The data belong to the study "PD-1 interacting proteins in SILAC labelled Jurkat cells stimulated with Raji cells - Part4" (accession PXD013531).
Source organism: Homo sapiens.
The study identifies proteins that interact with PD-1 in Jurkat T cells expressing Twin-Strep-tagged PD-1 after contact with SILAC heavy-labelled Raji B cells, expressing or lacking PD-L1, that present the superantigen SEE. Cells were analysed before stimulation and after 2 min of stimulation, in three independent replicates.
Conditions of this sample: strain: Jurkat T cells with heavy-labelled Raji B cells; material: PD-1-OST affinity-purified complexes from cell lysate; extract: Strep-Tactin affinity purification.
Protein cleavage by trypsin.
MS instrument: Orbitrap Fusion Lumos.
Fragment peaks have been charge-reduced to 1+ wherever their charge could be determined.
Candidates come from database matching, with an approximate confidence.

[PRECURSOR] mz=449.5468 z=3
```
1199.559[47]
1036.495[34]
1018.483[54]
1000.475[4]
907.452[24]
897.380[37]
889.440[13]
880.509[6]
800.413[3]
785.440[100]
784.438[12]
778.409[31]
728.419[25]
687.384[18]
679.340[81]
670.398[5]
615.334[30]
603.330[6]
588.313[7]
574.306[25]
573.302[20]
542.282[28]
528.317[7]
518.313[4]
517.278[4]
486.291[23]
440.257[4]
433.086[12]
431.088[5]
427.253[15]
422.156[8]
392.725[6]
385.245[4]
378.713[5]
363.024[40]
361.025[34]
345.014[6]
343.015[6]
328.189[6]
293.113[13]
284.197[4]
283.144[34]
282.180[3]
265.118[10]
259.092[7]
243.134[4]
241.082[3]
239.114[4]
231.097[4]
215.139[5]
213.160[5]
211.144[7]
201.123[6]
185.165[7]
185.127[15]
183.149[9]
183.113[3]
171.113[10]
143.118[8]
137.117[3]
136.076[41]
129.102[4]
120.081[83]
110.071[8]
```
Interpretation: FYEEVHDLER(+10.01) (confidence 99%)
Modified residues: a heavy SILAC label on R10
Formula: C54[13C]6H85N11[15N]4O20
Calculated mass: 1345.6178 Da
Precursor mass error: +0.6 ppm
Explained intensity: 51%
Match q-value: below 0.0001
Order taken from the database: L8-E9
Matched peaks: 110.071 immonium H; 120.081 immonium F; 136.076 immonium Y; 185.127 y1; 215.139 int LE-CO; 231.097 int EE-CO; 241.082 int EE-H2O; 243.134 int LE; 259.092 int EE; 265.118 int YE-CO; 283.144 a2; 293.113 int YE; 422.156 int YEE; 427.253 y3; 542.282 y4; 679.340 y5; 778.409 y6; 889.440 y7-H2O; 907.452 y7; 1018.483 y8-H2O; 1036.495 y8; 1199.559 y9